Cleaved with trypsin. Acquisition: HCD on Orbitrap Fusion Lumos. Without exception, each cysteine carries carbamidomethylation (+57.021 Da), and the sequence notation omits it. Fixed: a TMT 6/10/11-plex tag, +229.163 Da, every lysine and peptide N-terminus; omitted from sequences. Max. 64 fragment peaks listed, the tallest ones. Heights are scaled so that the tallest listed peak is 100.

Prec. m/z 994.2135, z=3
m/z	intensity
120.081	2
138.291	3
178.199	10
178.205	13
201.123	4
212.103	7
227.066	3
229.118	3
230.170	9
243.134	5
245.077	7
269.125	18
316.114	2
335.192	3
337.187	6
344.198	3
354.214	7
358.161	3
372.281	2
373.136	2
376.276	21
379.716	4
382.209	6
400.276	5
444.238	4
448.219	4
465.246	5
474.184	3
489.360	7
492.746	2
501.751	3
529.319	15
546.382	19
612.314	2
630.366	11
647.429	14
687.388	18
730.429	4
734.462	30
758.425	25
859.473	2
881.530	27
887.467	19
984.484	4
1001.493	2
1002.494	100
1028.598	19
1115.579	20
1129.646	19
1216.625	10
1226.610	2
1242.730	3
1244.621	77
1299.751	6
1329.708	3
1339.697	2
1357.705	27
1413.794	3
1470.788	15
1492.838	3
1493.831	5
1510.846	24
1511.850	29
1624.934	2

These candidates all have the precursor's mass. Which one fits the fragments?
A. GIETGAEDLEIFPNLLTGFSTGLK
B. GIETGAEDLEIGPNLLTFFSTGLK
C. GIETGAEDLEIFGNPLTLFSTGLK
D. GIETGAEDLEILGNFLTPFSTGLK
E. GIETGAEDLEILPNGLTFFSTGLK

GIETGAEDLEILPNGLTFFSTGLK, option E.

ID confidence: 99%
Peak identities:
b8 1002.494
b10 1244.621
y5 734.462
y12 13C 1511.850
b11 1357.705
y6 881.530
b6 758.425
y12 1510.846
y1 376.276
b9 1115.579
b7 887.467
y3 546.382
y7 1028.598
y8 1129.646
b5 687.388
int(PNG) 269.125
b12 1470.788
b3 529.319
y4 647.429
b4 630.366
a10 1216.625
cleaved tag 230.170
int(PN) 212.103
y2 489.360
int(ED) 245.077
int(LPNG) 382.209
y10 1299.751
b2 400.276
int(IE) 243.134
y12-NH3 1493.831
b8-H2O 984.484
a6 730.429
int(DL-CO) 201.123
a11 1329.708
y12-H2O 1492.838
y9 1242.730
y11 1413.794
int(ED-H2O) 227.066
int(DL) 229.118
int(EDL) 358.161
a7 859.473
imm(F) 120.081
b11-H2O 1339.697
b10-H2O 1226.610
a2 372.281
int(GAED) 373.136
int(AED) 316.114